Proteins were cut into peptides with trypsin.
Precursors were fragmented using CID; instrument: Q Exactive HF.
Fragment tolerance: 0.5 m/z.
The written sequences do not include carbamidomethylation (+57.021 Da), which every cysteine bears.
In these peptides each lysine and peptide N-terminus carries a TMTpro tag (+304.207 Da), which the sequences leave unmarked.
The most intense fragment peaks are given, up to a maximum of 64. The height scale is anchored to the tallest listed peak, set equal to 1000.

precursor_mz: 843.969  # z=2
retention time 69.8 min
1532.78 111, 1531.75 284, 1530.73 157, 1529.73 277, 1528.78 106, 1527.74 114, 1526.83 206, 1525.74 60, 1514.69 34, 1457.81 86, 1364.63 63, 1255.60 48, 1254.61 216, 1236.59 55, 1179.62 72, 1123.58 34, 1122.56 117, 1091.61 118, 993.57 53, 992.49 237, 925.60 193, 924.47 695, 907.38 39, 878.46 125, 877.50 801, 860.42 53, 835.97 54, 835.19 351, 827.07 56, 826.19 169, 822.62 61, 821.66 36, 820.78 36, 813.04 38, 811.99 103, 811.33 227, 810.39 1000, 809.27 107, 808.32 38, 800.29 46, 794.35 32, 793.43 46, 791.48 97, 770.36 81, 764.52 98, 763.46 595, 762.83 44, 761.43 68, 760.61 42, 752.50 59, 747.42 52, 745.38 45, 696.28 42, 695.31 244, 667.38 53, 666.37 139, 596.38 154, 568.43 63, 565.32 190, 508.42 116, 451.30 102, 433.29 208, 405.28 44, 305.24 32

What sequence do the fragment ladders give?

With a charge of 2+, the precursor at m/z 843.969 amounts to 1685.923 Da as a neutral molecule.

We read the y series from the C-terminus, starting from water plus a proton (19.018):
y1 451.30: +432.28 = K(+304.21)
y2 508.42: +57.12 = G
y3 565.32: +56.90 = G
y4 666.37: +101.05 = T
y5 763.46: +97.09 = P
y6 877.50: +114.04 = N
y7 992.49: +114.99 = D
y8 1091.61: +99.12 = V
y9 1254.61: +163.00 = Y
Remainder from the last y ion to MH+: 432.32 = Q with the terminal +304.21

b ladder as read from the N-terminus, with a proton (1.007) as the base:
b1 433.29: +432.28 = Q with the terminal +304.21
b2 596.38: +163.09 = Y
b3 695.31: +98.93 = V
b4 810.39: +115.08 = D
b5 924.47: +114.08 = N
b7 1122.56: +198.09 = perhaps P + T, or V + V (order unknown)
b8 1179.62: +57.06 = G
b9 1236.59: +56.97 = G
Subtract the last b ion from the whole peptide (MH+, less water): 432.33 = K(+304.21)

The peptide in the match is QYVDNPTGGK, at 1685.923 Da by calculation.

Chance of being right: 99%
Fragment ions: 451.30 y1, 508.42 y2, 565.32 y3, 666.37 y4, 763.46 y5, 877.50 y6, 992.49 y7, 1091.61 y8, 1254.61 y9, 433.29 b1, 596.38 b2, 695.31 b3, 810.39 b4, 924.47 b5, 1122.56 b7, 1179.62 b8, 1236.59 b9, 745.38 y5-H2O, 860.42 y6-NH3, 793.43 b4-NH3, 907.38 b5-NH3, 405.28 a1, 568.43 a2, 835.19 precursor-H2O++, 696.28 b3 isotope, 764.52 y5 isotope, 811.33 b4 isotope, 878.46 y6 isotope, 925.60 b5 isotope, 1123.58 b7 isotope, 1255.60 y9 isotope